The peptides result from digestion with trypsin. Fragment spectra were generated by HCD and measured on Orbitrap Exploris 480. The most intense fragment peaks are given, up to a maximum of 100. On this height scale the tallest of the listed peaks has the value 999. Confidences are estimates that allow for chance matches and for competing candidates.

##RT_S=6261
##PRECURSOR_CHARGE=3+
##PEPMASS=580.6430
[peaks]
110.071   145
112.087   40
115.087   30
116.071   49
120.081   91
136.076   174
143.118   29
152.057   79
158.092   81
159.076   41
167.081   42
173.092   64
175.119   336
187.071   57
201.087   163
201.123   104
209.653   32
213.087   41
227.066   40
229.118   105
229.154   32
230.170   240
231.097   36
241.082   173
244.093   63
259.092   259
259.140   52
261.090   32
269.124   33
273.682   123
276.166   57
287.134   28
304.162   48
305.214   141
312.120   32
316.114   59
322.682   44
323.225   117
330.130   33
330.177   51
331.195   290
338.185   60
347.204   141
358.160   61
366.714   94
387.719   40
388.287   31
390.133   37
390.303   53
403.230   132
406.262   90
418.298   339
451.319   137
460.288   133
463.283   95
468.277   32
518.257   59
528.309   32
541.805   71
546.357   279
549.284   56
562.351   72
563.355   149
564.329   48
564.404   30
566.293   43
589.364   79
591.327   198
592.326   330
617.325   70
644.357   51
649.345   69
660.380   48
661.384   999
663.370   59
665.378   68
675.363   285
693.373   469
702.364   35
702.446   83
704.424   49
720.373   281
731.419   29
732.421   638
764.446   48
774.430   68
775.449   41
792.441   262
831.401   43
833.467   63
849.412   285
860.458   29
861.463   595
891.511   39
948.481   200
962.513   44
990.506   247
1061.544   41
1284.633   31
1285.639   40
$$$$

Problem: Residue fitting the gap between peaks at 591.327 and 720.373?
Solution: With a residue mass of 129.043, glutamate (E) matches the gap of 129.046.

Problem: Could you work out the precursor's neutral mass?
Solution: The calculation (m/z − 1.00728) × 3 returns 1738.907 Da.

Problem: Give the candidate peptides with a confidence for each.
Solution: [+304.2071]-TGETVVEEMIATR
Estimated confidence: secure, 99%
Alternatives: none

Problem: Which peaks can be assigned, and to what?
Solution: R-NH3 immonium (112.087), y1-NH3 (158.092), y1 (175.119), y2-NH3 (259.140), y2 (276.166), intact tag (305.214), y3-NH3 (330.177), y3 (347.204), internal VEE (358.160), internal EEM (390.133), b1 (406.262), y4 (460.288), b2 (463.283), a3 (564.329), y10-NH3++ (566.293), y5 (591.327), b3 (592.326), a4 (665.378), b4-H2O (675.363), b4 (693.373), y6-H2O (702.364), y6 (720.373), a5 (764.446), b5-H2O (774.430), b5 (792.441), y7-H2O (831.401), y7 (849.412), b6 (891.511), y8 (948.481)

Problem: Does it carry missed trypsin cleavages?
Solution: Count: 0.